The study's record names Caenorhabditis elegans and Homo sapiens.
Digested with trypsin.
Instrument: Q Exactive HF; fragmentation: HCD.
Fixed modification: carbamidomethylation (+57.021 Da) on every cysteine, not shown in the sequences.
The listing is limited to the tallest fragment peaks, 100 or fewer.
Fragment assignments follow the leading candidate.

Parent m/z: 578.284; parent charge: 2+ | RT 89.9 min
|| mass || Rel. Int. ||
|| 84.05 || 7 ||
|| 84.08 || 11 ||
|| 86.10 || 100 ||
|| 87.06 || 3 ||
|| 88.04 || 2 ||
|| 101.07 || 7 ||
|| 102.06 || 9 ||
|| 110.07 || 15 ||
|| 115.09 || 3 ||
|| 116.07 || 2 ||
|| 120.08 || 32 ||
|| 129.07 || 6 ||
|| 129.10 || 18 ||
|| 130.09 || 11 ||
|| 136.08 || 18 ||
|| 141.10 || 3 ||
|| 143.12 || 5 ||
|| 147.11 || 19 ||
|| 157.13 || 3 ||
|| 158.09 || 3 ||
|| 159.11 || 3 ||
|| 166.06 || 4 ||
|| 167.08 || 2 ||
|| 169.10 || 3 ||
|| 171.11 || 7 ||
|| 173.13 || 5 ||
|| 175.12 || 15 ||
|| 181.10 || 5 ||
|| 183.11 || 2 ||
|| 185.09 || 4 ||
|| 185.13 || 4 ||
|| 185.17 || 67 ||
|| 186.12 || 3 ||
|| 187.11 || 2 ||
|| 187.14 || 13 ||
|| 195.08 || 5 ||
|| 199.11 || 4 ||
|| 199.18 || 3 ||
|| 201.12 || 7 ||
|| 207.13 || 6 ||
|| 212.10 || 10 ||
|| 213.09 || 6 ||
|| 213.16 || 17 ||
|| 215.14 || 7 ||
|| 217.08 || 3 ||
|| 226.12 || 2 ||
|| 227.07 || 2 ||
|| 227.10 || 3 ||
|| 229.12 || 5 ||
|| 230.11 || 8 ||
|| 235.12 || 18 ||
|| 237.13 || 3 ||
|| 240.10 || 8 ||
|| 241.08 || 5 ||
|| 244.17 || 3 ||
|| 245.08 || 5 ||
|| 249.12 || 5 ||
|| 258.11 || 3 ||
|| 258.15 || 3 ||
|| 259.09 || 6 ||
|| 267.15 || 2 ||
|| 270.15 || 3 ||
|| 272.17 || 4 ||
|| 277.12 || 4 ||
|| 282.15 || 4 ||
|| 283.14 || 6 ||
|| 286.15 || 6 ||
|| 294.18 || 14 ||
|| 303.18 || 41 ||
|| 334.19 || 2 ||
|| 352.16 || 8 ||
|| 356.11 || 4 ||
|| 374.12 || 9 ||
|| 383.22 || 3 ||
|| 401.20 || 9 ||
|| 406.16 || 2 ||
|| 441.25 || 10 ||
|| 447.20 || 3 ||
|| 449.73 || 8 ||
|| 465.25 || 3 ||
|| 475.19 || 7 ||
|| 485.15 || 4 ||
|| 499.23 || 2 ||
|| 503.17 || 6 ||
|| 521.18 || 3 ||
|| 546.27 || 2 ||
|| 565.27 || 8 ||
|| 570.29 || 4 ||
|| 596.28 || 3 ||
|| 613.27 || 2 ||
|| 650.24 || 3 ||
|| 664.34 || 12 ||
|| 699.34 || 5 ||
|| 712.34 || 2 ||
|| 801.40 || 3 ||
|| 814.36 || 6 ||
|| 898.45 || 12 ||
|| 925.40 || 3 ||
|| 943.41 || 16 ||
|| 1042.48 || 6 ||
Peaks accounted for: 86.10 -> L/I immonium | 185.17 -> a2 | 120.08 -> F immonium | 147.11 -> y1 | 129.10 -> y1-H2O | 213.16 -> b2 | 943.41 -> y7 | 294.18 -> y2 | 130.09 -> y1-NH3 | 84.08 -> K-NH3 immonium | 441.25 -> y3 | 102.06 -> E immonium | 374.12 -> EDE internal | 84.05 -> E-H2O immonium | 503.17 -> EDEE internal | 814.36 -> y6 | 1042.48 -> y8 | 699.34 -> y5 | 570.29 -> y4 | 356.11 -> EDE-H2O internal | 925.40 -> y7-H2O | 88.04 -> D immonium | 406.16 -> EEF internal
Best hit: IVEDEEFFK
ID confidence: very strong, 99%
Competing matches: none found
Chemical formula: C54H78N10O18; Monoisotopic mass: 1154.5496 Da; From protein: Apolipoprotein L3-like (CELE_F07F6.8, Q8WQF7); Protein's organism: Caenorhabditis elegans; Measured neutral mass: 1154.553 Da